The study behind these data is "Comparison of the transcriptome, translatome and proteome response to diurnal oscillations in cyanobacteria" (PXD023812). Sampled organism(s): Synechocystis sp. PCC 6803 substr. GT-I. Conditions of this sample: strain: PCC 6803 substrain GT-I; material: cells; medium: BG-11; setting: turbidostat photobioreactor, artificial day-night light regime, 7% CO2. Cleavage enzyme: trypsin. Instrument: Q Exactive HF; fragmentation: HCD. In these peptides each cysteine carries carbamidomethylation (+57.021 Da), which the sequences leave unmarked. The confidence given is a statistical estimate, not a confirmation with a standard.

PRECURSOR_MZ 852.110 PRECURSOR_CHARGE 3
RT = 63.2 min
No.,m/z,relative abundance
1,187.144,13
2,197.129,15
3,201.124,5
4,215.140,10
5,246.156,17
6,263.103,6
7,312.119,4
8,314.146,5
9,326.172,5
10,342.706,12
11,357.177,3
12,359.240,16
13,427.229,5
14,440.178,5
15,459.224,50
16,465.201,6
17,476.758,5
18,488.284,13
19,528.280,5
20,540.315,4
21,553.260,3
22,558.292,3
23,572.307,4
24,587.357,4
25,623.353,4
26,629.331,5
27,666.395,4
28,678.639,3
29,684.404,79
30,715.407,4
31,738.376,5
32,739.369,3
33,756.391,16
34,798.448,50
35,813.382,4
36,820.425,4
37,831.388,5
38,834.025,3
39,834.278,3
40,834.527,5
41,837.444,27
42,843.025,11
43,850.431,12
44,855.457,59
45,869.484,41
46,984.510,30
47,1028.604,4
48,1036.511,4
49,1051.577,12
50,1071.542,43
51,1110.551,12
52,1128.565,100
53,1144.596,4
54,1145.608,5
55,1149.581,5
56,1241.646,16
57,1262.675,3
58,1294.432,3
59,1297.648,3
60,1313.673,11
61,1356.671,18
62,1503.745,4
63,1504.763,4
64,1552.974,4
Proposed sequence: TLGQQIDVPVFDLGSDANPVEIAR
ID confidence: 0.99
Lower-ranked matches: none
Modified residues: none
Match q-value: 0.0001
Source protein: Signal recognition particle protein (ffh, P74214)
Position in protein: 149-172
Taxon: Synechocystis sp.
Residues the ladder does not order: T1-L2, G3-Q5, I6-D7, P9-V10, A23-R24
Assigned peaks: 187.144 = a(2) | 197.129 = b(2)-H2O | 215.140 = b(2) | 246.156 = y(2) | 263.103 = int. FD | 314.146 = int. GQQ | 326.172 = int. PVE | 342.706 = y(6) 2+ | 357.177 = int. QID | 359.240 = y(3) | 427.229 = int. LGQQ | 459.224 = int. PVFD | 488.284 = y(4) | 528.280 = b(5) | 572.307 = int. PVFDL | 587.357 = y(5) | 623.353 = b(6)-H2O | 629.331 = int. PVFDLG | 666.395 = y(6)-H2O | 684.404 = y(6) | 738.376 = b(7)-H2O | 739.369 = b(7)-NH3 | 756.391 = b(7) | 798.448 = y(7) | 837.444 = b(8)-H2O | 850.431 = y(16) 2+ | 855.457 = b(8) | 869.484 = y(8) | 984.510 = y(9) | 1051.577 = b(10) | 1071.542 = y(10) | 1110.551 = y(11)-H2O | 1128.565 = y(11) | 1241.646 = y(12) | 1313.673 = b(12) | 1356.671 = y(13) | 1503.745 = y(14)